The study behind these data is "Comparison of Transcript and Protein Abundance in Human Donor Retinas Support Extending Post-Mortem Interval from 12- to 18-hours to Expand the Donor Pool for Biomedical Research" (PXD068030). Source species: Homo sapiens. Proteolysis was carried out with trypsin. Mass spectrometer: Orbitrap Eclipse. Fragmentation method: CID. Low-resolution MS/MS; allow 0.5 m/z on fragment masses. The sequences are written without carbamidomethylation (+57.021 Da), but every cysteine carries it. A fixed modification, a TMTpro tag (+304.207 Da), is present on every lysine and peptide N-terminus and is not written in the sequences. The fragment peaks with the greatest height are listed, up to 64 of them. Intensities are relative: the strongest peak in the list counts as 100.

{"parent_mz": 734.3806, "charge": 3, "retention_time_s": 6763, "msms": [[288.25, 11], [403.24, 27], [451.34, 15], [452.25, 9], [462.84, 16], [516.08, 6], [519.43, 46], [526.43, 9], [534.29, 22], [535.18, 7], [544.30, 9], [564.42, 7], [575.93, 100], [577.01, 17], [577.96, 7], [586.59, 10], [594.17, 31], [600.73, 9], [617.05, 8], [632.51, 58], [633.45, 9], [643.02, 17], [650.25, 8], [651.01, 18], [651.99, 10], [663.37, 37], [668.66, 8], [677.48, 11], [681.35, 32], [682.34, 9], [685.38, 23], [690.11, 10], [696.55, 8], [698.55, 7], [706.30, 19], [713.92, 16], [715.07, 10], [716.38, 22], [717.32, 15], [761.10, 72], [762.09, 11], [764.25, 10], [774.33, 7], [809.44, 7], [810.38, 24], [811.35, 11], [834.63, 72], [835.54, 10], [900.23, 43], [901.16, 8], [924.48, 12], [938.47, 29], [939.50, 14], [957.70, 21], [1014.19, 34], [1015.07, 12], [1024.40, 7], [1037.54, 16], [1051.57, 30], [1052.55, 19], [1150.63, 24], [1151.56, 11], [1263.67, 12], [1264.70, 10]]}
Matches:
#1 MQSSADLIIQEFMDLR 0.99
Calculated mass: 2200.1193 Da; Error: +0.3 ppm; Bond coverage: 12 of 15; Organism: Homo sapiens
Labelled peaks: 288.25 y2, 403.24 y3, 519.43 b7^2+, 526.43 y8^2+, 534.29 y4, 535.18 y4 iso1, 564.42 b2, 575.93 b8^2+, 632.51 b9^2+, 663.37 y5-18, 681.35 y5, 682.34 y5 iso1, 696.55 b10^2+, 761.10 b11^2+, 809.44 b5, 810.38 y6, 811.35 y6 iso1, 834.63 b12^2+, 900.23 b13^2+, 924.48 b6, 938.47 y7, 939.50 y7 iso1, 957.70 b14^2+, 1014.19 b15^2+, 1037.54 b7, 1051.57 y8, 1052.55 y8 iso1, 1150.63 b8, 1151.56 b8 iso1, 1263.67 b9, 1264.70 b9 iso1